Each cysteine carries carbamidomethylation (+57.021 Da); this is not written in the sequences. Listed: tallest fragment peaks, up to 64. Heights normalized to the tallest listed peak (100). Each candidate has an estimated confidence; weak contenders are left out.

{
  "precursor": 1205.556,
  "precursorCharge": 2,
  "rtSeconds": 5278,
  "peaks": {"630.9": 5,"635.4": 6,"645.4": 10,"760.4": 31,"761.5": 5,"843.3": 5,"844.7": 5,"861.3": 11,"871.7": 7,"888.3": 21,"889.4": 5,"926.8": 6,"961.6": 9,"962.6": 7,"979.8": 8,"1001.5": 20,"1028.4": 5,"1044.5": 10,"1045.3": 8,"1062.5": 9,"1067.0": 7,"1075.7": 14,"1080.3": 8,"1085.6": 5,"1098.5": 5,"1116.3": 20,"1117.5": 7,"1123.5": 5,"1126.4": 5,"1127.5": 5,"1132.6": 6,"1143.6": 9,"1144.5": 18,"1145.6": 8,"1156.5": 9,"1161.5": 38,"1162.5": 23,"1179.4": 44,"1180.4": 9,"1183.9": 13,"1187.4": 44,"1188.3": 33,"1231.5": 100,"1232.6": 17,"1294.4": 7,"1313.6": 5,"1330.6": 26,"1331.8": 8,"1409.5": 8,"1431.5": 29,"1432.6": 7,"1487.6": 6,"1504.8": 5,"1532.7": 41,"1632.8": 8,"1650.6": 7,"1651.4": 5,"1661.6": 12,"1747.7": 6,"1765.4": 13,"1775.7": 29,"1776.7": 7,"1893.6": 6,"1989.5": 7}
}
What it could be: {"FLNMENETTVDDLQDQLQEK": 0.99}
Calculated monoisotopic mass: 2409.1006 Da; Explained intensity: 65%; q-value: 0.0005; Source protein: Binder of USO1 and GRH1 protein 1 (BUG1, Q12191); Position in protein: 219-238; Taxon: Saccharomyces cerevisiae; Observed mass: 2409.097 Da; Residues whose order the peaks leave open: F1-L2, N3-E5, L17-K20
Identified fragments:
- 1231.5: y10
- 1179.4: b10
- 1532.7: y13
- 1161.5: b10-H2O
- 760.4: y6
- 1775.7: y15
- 1431.5: y12
- 1330.6: y11
- 888.3: y7
- 1116.3: y9
- 1001.5: y8
- 1232.6: y10 isotope
- 1075.7: y18 2+
- 1661.6: y14
- 861.3: b7-NH3
- 645.4: y5
- 1062.5: b9-H2O
- 1180.4: b10 isotope
- 1632.8: b14-H2O
- 1409.5: b12
- 1080.3: b9
- 1432.6: y12 isotope
- 1294.4: b11
- 1776.7: y15 isotope
- 1650.6: b14
- 635.4: b5
- 1893.6: b16
- 1747.7: b15-H2O
- 1313.6: y11-NH3
- 889.4: y7 isotope
- 1651.4: b14 isotope
- 1098.5: y9-H2O
- 761.5: y6 isotope

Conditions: The sample analysed here came from Saccharomyces cerevisiae. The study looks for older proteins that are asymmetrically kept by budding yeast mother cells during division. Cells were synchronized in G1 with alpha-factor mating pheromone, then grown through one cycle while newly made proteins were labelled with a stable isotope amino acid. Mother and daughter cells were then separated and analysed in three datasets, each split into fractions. Sample details: material: daughter cells; treatment: alpha-factor synchronization; time: one cell cycle after G1 release; fraction: fraction 1. Digest: trypsin. Source instrument: LTQ Orbitrap. Fragment tolerance: 0.5 m/z.